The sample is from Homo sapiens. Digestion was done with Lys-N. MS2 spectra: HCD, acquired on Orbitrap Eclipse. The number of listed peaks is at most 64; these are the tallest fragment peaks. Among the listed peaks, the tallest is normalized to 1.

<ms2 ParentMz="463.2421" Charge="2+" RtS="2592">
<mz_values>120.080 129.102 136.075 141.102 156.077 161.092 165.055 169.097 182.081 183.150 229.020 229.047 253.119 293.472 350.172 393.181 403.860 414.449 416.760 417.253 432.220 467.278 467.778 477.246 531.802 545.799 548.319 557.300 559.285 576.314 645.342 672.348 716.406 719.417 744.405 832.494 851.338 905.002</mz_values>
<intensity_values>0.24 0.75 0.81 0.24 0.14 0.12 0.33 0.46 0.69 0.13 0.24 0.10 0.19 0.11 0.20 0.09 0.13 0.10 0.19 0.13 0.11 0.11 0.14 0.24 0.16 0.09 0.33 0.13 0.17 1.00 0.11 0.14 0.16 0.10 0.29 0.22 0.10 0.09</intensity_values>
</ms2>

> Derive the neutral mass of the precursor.
Taking the proton mass 1.00728 off the m/z and then multiplying by 2 gives 924.470 Da.

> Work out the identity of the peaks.
y1 +Y 182.081; y2 +A 253.119; y3 +P 350.172; b4 477.246; b5 +V 576.314; b7 +PA 744.405; b2-NH3 169.097; b5-NH3 559.285; a5 548.319; a7 716.406; imm(Y) 136.075

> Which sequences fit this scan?
KGYQVPAY
How sure: 99%
Also possible: n/a

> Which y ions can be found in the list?
y1, y2 and y3.

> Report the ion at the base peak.
m/z 576.314 is identified as b5, representing the first 5 residues (KGYQV), charge 1+.

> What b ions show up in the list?
b4, b5 and b7.